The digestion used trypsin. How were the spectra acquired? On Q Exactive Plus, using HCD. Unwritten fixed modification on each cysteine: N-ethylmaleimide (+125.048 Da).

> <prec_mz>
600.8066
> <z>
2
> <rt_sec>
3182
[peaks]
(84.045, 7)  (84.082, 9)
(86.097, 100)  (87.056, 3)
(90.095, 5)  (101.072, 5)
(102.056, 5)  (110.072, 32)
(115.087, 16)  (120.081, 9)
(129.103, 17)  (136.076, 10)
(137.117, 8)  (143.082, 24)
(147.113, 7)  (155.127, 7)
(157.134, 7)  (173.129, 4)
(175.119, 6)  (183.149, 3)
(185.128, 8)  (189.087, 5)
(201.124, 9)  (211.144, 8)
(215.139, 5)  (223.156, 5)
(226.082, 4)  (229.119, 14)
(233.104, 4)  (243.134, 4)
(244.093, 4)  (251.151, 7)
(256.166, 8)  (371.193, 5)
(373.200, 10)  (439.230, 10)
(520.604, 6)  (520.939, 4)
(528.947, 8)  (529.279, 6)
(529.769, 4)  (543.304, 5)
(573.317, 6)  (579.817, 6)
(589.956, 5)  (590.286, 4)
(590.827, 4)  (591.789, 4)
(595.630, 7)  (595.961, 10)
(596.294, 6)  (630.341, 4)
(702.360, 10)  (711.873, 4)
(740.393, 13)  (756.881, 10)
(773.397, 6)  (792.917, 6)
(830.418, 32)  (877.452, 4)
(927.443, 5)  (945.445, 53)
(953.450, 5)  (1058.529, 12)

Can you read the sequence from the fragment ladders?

For the precursor at m/z 600.8066 in charge state 2+, the neutral mass is 1199.599 Da.

Starting from water plus a proton (19.018), the y series reads from the C-terminus:
y1 155.127: +136.109 = K(+8.01)
y3 373.200: +218.073 = maybe A + M(+15.99), or M + S; order not shown
y5 573.317: +200.117 = maybe L/I + S, or T + V; order not shown
y6 702.360: +129.043 = E
y7 773.397: +71.037 = A
y8 830.418: +57.021 = G
y9 945.445: +115.027 = D
y10 1058.529: +113.084 = L/I
Last y ion to whole peptide (MH+): 142.08 = possibly A + A

Here is the b series, read from the N-terminus and starting from a proton (1.007):
b2 143.082: +142.075 = possibly A + A
b3 256.166: +113.084 = L/I
b4 371.193: +115.027 = D

That gives <gap 142.075>LDGAE<gap 200.117><gap 218.073>K[Label:13C(6)15N(2)]; these steps do not settle the rest. Any L could be I.

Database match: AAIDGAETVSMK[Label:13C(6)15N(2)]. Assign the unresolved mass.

AA accounts for the 142.075 gap (calc. 142.074).
TV accounts for the 200.117 gap (calc. 200.116).
SM accounts for the 218.073 gap (calc. 218.073).
Peptide mass: 1199.595 Da (calculated).

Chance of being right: 99%
Fragment ions:
84.045,imm(E-H2O)
86.097,imm(L/I)
102.056,imm(E)
115.087,a2+
137.117,y1-H2O+
143.082,b2+
155.127,y1+
157.134,int(AI-CO)
173.129,int(TV-CO)
185.128,int(AI)
201.124,int(TV)
229.119,int(ID)
244.093,int(DGA)
256.166,b3+
371.193,b4+
373.200,y3+
529.769,y10++
573.317,y5+
702.360,y6+
773.397,y7+
830.418,y8+
927.443,y9-H2O+
945.445,y9+
1058.529,y10+